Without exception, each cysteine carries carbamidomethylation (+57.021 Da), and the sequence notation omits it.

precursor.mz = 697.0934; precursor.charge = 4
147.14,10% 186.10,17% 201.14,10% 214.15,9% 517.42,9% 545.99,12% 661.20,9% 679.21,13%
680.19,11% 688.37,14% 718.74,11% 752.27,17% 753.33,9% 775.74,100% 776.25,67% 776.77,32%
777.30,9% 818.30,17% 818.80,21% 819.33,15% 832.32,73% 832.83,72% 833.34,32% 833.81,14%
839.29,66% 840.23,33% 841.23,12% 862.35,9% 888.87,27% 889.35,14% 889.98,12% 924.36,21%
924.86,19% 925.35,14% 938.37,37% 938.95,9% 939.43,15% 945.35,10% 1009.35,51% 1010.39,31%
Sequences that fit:
  IGHTGM(ox)ETEHIVDNILAVSEM(ox)LSEK	0.90
Elemental formula: C117H193N31O43S2
Calculated mass: 2784.3310 Da
Precursor mass error: +4.8 ppm
Intensity explained: 50%
Cleavages seen: 9 of 24
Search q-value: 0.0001
Observed mass: 2784.344 Da
Residues whose order the peaks leave open: I1-V12, E20-E24
Fragment matches: 147.14: y1 | 661.20: b12++ | 718.74: b13++ | 752.27: y6 | 753.33: y6 isotope | 775.74: b14++ | 832.32: b15++ | 839.29: y7 | 840.23: y7 isotope | 888.87: b16++ | 924.36: b17++ | 938.37: y8 | 1009.35: y9 | 1010.39: y9 isotope

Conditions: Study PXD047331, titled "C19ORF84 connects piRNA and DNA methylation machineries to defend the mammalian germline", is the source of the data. Biological source: Mus musculus. Protein digestion was performed with trypsin. Instrument: Orbitrap Fusion Lumos (fragmentation by HCD). MS2 resolution: low (0.5 m/z tolerance).